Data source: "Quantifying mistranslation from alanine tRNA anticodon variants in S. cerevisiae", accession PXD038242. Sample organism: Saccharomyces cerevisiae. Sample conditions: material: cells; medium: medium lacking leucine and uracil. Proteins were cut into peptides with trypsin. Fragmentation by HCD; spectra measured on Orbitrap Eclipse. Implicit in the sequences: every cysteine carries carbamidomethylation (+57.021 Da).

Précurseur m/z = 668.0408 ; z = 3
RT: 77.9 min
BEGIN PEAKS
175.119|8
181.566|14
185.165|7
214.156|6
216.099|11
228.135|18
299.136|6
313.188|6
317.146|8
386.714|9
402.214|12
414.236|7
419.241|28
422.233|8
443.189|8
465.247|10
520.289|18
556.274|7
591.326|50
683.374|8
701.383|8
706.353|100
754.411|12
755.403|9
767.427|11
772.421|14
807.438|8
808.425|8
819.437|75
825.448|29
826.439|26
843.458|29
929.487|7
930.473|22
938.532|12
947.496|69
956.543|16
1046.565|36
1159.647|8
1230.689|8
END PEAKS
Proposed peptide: TNTLTK[Acetyl]AAIVQIDATPFR
How sure: 0.99
Modified residues: acetylation on K6
Chemical formula: C89H148N24O28
Mass error: +5.5 ppm
Backbone bonds with an ion: 13 of 17
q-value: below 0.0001
Protein match: Small ribosomal subunit protein eS8A (RPS8A, P0CX39)
Residues: 93-110
Neutral mass: 2001.101 Da
Order taken from the database: T1-N2, L4-K6, P16-F17
Assigned peaks:
ion	m/z
y1	175.119
b2	216.099
internal VQ	228.135
b3-H2O	299.136
internal K[Acetyl]AA	313.188
b3	317.146
b7++	386.714
y3-NH3	402.214
internal TK[Acetyl]AA	414.236
y3	419.241
b8++	422.233
y8-H2O++	465.247
y4	520.289
y5	591.326
b6-H2O	683.374
b6	701.383
y6	706.353
b7-H2O	754.411
b7	772.421
y7	819.437
b8-H2O	825.448
b8-NH3	826.439
b8	843.458
y8-H2O	929.487
y8-NH3	930.473
b9-H2O	938.532
y8	947.496
b9	956.543
y9	1046.565
y10	1159.647
y11	1230.689